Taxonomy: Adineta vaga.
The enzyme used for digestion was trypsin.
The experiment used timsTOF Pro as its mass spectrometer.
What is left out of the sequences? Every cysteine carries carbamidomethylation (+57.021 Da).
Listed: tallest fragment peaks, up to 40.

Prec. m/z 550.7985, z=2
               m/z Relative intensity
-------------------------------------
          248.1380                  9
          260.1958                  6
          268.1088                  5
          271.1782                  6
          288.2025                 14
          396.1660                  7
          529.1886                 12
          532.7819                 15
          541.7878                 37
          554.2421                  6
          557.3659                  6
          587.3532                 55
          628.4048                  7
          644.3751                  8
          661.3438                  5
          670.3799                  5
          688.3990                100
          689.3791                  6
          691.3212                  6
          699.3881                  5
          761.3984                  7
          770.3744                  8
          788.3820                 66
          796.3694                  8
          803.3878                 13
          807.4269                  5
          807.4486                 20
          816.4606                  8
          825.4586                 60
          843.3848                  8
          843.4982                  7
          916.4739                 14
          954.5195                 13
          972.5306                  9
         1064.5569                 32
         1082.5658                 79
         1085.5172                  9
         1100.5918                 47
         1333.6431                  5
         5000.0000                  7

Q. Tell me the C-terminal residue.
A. Arginine, i.e. R.

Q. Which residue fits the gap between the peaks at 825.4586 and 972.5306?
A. Between the peaks lies a gap of 147.0720, matching phenylalanine (F), for which the residue mass is 147.0684.

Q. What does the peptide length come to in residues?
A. Peptide length = 9 residues.

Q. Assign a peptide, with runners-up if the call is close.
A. QFHTGIEIR (99%)

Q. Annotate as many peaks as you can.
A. 248.1380: a2, 271.1782: y2-NH3, 288.2025: y2, 396.1660: b3-NH3, 541.7878: precursor-H2O++, 554.2421: b5-NH3, 587.3532: y5, 670.3799: y6-H2O, 688.3990: y6, 796.3694: b7-NH3, 807.4486: y7-H2O, 825.4586: y7, 954.5195: y8-H2O, 972.5306: y8, 1100.5918: precursor

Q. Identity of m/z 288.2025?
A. The peak at m/z 288.2025 is the ion y2, which here means the last 2 residues (IR), charge 1+.

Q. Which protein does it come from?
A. Protein argonaute-1 (EDS130_LOCUS2911, A0A813Q6S3, Adineta ricciae), residues 1827 to 1835; number of other genes with the same peptide: 17.

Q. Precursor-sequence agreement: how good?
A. A theoretical m/z of 550.7960 puts the error at +4.5 ppm.

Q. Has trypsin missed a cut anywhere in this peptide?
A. No.